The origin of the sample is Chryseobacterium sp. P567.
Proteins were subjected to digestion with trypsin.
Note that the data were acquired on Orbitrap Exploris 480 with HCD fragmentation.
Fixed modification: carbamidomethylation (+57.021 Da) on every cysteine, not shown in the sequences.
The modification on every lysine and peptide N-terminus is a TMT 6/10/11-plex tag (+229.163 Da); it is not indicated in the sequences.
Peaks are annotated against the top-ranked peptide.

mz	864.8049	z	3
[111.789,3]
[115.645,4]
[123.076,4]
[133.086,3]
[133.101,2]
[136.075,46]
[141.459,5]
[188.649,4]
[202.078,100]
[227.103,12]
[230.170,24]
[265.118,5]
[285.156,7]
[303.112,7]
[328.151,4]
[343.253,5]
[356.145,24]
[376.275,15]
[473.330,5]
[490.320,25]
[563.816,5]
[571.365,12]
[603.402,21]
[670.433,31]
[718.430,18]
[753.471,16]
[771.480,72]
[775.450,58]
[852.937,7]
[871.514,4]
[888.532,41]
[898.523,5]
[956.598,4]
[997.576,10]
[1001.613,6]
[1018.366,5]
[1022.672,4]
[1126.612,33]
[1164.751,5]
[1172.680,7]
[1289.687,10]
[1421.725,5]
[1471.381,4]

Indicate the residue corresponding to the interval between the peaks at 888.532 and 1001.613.
The peaks are 113.081 apart, matching leucine or isoleucine (L/I) with residue mass 113.084.

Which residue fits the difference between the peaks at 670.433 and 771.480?
The separation is 101.047, consistent with threonine (T) at residue mass 101.048.

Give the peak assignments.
{"376.28": "y1 +K", "490.32": "y2 +N", "603.40": "y3 +L", "718.43": "y4 +D", "775.45": "y5 +G", "888.53": "y6 +I", "1001.61": "y7 +I", "1172.68": "y9 +GN", "343.25": "b1 +L", "571.37": "b3 +EV", "670.43": "b4 +V", "771.48": "b5 +T", "997.58": "b7 +PE", "1126.61": "b8 +E", "1289.69": "b9 +Y", "871.51": "y6-17", "753.47": "b5-18", "227.10": "internal PE", "285.16": "internal GNI", "303.11": "internal MGN", "328.15": "internal TPE", "356.15": "internal PEE", "136.08": "imm Y", "230.17": "intact tag"}

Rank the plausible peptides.
LEVVTPEEYMGNIIGDLNK 99%

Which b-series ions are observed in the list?
b1, b3, b4, b5, b7, b8 and b9.